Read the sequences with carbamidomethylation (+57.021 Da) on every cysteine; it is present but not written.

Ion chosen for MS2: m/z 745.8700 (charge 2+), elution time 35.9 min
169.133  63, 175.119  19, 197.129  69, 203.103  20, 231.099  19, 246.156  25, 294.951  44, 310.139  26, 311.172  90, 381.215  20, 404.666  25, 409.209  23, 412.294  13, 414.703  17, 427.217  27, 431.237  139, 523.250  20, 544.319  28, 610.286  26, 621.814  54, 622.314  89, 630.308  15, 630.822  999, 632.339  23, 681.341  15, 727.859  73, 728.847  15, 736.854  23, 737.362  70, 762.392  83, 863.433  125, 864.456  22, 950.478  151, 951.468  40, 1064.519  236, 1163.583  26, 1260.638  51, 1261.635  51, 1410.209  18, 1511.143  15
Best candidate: ETPVNSTMSIGQAR
Confidence: near certain
Calculated monoisotopic mass: 1489.7195 Da
Precursor mass error: +4.0 ppm
Explained intensity: 88%
Bond coverage: 11 of 13
Precursor neutral mass: 1489.725 Da
Residues whose order the peaks leave open: M8-S9, G11-Q12
Assignments:
169.133  63 (internal PV-CO), 175.119  19 (y1), 197.129  69 (internal PV), 203.103  20 (a2), 231.099  19 (b2), 246.156  25 (y2), 294.951  44 (?), 310.139  26 (b3-H2O), 311.172  90 (internal PVN), 381.215  20 (?), 404.666  25 (?), 409.209  23 (b4-H2O), 412.294  13 (?), 414.703  17 (?), 427.217  27 (b4), 431.237  139 (y4), 523.250  20 (b5-H2O), 544.319  28 (y5), 610.286  26 (b6-H2O), 621.814  54 (y12-H2O^2), 622.314  89 (y12-NH3^2), 630.308  15 (?), 630.822  999 (y12^2), 632.339  23 (?), 681.341  15 (y13^2), 727.859  73 (?), 728.847  15 (?), 736.854  23 (precursor-H2O^2), 737.362  70 (precursor-NH3^2), 762.392  83 (y7), 863.433  125 (y8), 864.456  22 (?), 950.478  151 (y9), 951.468  40 (?), 1064.519  236 (y10), 1163.583  26 (y11), 1260.638  51 (y12), 1261.635  51 (y12 M+1), 1410.209  18 (?), 1511.143  15 (?)

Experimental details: The biological material was derived from Homo sapiens. Precursor fragmentation: HCD.